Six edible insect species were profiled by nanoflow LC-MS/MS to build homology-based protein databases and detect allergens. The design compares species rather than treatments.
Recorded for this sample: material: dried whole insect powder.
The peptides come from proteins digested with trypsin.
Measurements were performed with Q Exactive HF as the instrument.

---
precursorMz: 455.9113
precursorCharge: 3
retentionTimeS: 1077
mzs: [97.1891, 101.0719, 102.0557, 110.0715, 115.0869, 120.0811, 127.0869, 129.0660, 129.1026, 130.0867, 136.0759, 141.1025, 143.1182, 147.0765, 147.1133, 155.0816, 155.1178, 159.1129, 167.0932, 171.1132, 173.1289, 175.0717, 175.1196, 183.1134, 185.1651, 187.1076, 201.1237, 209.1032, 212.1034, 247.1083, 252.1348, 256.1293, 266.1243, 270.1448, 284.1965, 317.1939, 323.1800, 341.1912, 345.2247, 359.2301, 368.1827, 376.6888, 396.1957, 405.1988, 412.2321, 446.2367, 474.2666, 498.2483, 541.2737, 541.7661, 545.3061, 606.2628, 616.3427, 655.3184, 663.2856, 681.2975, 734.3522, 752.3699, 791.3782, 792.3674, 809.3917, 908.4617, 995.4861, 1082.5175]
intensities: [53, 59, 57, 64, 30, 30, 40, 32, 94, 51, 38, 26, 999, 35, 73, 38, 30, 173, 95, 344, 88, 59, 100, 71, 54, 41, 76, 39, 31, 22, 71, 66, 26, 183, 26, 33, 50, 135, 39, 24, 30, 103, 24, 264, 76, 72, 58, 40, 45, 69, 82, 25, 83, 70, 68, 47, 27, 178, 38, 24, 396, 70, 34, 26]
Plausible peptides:
  AVLSSVGPNEAH[Carbamidomethyl]K (0.90)
Molecular formula: C58H96N18O20 | Calculated monoisotopic mass: 1364.7048 Da | Precursor mass error: +5.3 ppm | Explained intensity: 73% | Bond coverage: 11 of 12 | Measured neutral mass: 1364.712 Da | Order taken from the database: A1-V2
Ions assigned: 102.0557 is immonium E, 110.0715 is immonium H, 127.0869 is internal-GP-CO, 129.1026 is y1-H2O, 130.0867 is y1-NH3, 143.1182 is a2, 147.0765 is internal-SS-CO, 147.1133 is y1, 155.0816 is internal-GP, 159.1129 is internal-SV-CO, 171.1132 is b2, 173.1289 is internal-LS-CO, 175.0717 is internal-SS, 183.1134 is internal-LS-H2O, 187.1076 is internal-SV, 201.1237 is internal-LS, 212.1034 is internal-PN, 266.1243 is internal-AH[Carbamidomethyl], 284.1965 is b3, 341.1912 is y2, 376.6888 is y6 2+, 396.1957 is y7-H2O 2+, 405.1988 is y7 2+, 412.2321 is y3, 498.2483 is y9 2+, 541.2737 is y4, 541.7661 is y10 2+, 606.2628 is internal-PNEAH[Carbamidomethyl], 655.3184 is y5, 734.3522 is y6-H2O, 752.3699 is y6, 791.3782 is y7-H2O, 792.3674 is y7-NH3, 809.3917 is y7, 908.4617 is y8, 995.4861 is y9, 1082.5175 is y10